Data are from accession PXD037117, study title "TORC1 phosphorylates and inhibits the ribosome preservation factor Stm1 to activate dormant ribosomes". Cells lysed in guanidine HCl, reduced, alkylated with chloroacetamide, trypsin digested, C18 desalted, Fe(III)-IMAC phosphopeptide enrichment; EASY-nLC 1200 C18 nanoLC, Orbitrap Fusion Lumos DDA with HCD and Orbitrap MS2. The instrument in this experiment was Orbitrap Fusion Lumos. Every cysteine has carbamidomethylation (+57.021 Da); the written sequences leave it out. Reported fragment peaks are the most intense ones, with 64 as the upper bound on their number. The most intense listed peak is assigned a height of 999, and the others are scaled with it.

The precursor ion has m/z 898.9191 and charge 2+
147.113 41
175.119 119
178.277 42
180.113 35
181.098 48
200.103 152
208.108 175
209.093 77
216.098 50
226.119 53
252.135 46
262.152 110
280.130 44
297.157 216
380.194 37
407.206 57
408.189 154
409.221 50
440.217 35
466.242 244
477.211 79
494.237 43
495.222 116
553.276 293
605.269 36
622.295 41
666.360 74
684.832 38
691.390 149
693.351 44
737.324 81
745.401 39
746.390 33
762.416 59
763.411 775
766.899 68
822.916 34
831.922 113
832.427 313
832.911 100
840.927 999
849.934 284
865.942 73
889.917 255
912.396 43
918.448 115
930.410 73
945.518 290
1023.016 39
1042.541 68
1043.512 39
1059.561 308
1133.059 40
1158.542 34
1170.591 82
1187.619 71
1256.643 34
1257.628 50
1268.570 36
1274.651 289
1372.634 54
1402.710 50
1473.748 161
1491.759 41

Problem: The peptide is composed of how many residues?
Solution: 16 residues long.

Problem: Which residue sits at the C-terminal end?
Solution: Arginine, written R.

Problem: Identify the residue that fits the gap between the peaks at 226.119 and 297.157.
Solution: A gap of 71.038 fits alanine (A), residue mass 71.037.

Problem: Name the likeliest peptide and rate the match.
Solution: QPAQSQNLS(+79.97)PLSGFSR (prob. 0.99)

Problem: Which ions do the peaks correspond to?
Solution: 175.119 y1, 262.152 y2, 409.221 y3, 466.242 y4, 553.276 y5, 666.360 y6, 763.411 y7, 930.410 y8, 1372.634 y12, 226.119 b2, 297.157 b3, 745.401 y7-H2O, 746.390 y7-NH3, 832.427 y8-H3PO4, 912.396 y8-H2O, 945.518 y9-H3PO4, 1059.561 y10-H3PO4, 1187.619 y11-H3PO4, 1268.570 y11-NH3, 1274.651 y12-H3PO4, 1402.710 y13-H3PO4, 1473.748 y14-H3PO4, 208.108 b2-H2O, 209.093 b2-NH3, 280.130 b3-NH3, 407.206 b4-H2O, 408.189 b4-NH3, 494.237 b5-H2O, 495.222 b5-NH3, 622.295 b6-H2O, 737.324 b7-NH3, 849.934 precursor-H3PO4++, 889.917 precursor-H2O++, 200.103 int. AQ, 216.098 int. QS